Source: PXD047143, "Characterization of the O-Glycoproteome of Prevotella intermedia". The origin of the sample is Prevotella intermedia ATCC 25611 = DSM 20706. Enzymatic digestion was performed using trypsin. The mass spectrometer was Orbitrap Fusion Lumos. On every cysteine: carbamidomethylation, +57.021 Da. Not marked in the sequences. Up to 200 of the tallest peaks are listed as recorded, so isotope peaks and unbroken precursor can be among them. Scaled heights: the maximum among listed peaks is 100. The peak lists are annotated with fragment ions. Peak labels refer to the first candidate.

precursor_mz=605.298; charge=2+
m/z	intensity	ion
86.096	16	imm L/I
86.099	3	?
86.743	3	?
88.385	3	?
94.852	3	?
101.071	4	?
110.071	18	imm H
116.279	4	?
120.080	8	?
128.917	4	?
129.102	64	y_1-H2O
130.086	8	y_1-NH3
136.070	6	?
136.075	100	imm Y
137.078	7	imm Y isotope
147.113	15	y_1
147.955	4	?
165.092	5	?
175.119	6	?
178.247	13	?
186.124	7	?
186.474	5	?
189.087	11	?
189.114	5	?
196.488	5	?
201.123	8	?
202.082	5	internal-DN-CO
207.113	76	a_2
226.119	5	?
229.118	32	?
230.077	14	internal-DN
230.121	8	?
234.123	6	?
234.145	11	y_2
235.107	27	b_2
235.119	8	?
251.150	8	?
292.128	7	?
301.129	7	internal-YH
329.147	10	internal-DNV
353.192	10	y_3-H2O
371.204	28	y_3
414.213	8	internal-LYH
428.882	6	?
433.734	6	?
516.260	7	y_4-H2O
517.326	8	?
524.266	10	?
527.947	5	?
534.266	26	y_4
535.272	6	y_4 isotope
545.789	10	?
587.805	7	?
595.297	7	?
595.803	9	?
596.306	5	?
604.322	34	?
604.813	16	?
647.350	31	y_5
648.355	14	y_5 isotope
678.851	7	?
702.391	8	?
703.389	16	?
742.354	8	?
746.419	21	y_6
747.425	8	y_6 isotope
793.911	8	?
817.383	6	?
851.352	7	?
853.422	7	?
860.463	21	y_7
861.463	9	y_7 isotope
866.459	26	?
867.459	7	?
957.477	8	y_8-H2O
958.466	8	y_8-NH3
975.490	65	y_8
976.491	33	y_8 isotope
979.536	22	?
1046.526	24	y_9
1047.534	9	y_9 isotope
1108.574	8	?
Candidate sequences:
#1 YADNVLYHSK (99%)
Mods: none
Formula: C55H80N14O17
Calculated monoisotopic mass: 1208.5826 Da
Matched intensity: 62%
Backbone bonds with an ion: 9 of 9
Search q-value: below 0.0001
Measured neutral mass: 1208.581 Da